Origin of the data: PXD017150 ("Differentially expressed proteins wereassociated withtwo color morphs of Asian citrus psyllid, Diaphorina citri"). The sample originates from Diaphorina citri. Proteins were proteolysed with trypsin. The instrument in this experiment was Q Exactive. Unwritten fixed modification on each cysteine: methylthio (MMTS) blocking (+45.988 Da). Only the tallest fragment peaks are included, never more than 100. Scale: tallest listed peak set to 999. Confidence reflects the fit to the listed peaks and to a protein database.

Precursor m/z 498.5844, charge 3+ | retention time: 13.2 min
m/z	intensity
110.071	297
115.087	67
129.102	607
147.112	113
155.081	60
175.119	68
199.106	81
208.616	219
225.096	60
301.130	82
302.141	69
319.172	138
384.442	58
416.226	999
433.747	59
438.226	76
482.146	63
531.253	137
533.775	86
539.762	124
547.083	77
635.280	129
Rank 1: (-17.03)-QAVEHSVTKDPSGR
Confidence: probable
Could also be: none
Modified residues: cyclisation to pyroglutamate on the N-terminus | Molecular formula: C62H100N20O23 | Precursor mass error: +2.9 ppm | Bonds covered: 5 of 13 | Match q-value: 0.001 | Source protein: Uncharacterized protein LOC103522103 (LOC103522103, A0A1S3DPE4) | Location: 64-77 | Order not shown by the fragments: Q1-S6, V7-K9, S12-G13
Ion assignments: {"175.119": "y1", "319.172": "y3", "416.226": "y4", "208.616": "y4++", "531.253": "y5", "635.280": "b6", "539.762": "b10++", "155.081": "a2", "225.096": "internal HS", "110.071": "H immonium"}